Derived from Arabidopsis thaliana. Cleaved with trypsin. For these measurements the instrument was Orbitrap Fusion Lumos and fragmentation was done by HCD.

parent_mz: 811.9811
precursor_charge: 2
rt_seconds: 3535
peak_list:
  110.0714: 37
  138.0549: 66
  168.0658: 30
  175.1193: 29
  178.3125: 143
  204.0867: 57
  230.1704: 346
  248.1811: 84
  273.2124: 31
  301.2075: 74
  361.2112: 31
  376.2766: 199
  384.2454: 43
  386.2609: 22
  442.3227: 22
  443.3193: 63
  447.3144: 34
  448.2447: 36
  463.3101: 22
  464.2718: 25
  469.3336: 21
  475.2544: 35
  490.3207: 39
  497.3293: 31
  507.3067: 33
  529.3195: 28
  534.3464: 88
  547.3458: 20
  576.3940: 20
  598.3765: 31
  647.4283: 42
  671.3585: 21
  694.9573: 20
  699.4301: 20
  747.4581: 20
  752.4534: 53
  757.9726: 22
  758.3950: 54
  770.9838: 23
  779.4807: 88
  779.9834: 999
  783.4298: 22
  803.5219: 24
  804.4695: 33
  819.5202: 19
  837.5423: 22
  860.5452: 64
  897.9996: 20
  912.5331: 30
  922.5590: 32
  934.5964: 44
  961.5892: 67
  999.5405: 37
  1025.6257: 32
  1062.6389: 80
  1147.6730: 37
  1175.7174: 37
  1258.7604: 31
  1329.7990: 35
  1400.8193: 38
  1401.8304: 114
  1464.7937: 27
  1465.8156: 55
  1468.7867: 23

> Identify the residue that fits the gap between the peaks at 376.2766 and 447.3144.
The gap equals 71.0378 and corresponds to alanine (A), which has a residue mass of 71.0371.

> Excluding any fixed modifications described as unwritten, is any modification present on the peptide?
Yes. Modification(s): a TMT 6/10/11-plex tag on the N-terminus, oxidation on M2 and a TMT 6/10/11-plex tag on K12.

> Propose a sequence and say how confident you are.
(tmt)-AM(ox)ITTGGVLSAK(tmt)
Assignment confidence: 0.99

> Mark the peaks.
376.2766 = y1, 447.3144 = y2, 534.3464 = y3, 647.4283 = y4, 803.5219 = y6, 860.5452 = y7, 961.5892 = y8, 1062.6389 = y9, 1175.7174 = y10, 301.2075 = b1, 448.2447 = b2, 1258.7604 = y11-CH4SO, 384.2454 = b2-CH4SO, 497.3293 = b3-CH4SO, 598.3765 = b4-CH4SO, 699.4301 = b5-CH4SO, 912.5331 = b8-CH4SO, 1025.6257 = b9-CH4SO, 273.2124 = a1, 779.9834 = prec-CH4SO++, 230.1704 = tag ion

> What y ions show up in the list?
y1, y2, y3, y4, y6, y7, y8, y9 and y10.

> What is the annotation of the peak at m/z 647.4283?
m/z 647.4283 is identified as y4, representing the last 4 residues (LSAK), charge 1+.